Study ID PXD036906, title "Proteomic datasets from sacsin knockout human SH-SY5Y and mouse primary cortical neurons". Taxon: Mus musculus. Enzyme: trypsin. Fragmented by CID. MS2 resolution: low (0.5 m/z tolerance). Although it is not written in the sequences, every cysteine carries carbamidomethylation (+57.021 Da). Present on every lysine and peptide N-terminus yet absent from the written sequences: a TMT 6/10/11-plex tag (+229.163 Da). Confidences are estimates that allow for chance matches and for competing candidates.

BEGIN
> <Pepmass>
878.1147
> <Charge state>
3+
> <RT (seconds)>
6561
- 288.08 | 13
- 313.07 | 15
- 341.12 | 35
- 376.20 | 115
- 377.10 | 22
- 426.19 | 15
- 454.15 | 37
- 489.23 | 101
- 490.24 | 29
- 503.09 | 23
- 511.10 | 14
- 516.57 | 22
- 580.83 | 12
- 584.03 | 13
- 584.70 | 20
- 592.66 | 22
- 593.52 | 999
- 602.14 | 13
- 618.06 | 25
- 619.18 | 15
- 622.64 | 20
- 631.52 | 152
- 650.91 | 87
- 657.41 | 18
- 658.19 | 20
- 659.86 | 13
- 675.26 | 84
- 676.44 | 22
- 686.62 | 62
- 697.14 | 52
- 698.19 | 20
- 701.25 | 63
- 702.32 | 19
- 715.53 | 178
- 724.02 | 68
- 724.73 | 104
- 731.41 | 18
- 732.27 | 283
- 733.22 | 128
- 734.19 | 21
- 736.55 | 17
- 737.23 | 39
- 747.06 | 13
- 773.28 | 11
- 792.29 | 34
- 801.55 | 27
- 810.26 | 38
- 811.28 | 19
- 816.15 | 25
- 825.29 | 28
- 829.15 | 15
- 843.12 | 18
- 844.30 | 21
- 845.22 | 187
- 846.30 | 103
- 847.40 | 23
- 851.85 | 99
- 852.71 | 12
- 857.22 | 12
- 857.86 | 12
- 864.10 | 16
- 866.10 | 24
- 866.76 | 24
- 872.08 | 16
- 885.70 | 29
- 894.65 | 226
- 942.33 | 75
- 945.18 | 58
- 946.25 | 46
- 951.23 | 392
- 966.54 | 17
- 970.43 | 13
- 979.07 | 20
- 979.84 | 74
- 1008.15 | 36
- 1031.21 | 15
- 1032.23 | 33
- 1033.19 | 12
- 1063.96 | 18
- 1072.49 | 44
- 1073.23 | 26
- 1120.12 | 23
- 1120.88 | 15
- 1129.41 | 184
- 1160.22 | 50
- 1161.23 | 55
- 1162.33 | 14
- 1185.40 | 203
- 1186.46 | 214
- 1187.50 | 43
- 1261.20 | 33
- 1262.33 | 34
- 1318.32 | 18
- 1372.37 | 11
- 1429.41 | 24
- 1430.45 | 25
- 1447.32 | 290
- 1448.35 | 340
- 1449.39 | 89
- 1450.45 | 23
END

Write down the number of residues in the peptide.
20 residues long.

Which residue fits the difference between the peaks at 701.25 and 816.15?
The gap is 114.90, which matches aspartate (D), residue mass 115.03.

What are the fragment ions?
y1: 376.20
y1+i: 377.10
y2: 489.23
y2+i: 490.24
y9^2: 593.52
b10-18^2: 650.91
y4: 675.26
y4+i: 676.44
b4: 701.25
b4+i: 702.32
b11^2: 724.73
y5: 732.27
y5+i: 733.22
b5: 816.15
y14^2: 844.30
y6: 845.22
y6+i: 846.30
b14^2: 894.65
b6: 945.18
b15^2: 951.23
b7: 1032.23
b7+i: 1033.19
b18^2: 1072.49
b19^2: 1129.41
y9: 1185.40
b11-17: 1430.45

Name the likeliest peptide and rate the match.
GEWVDESQTGEPGWLGGELK 99%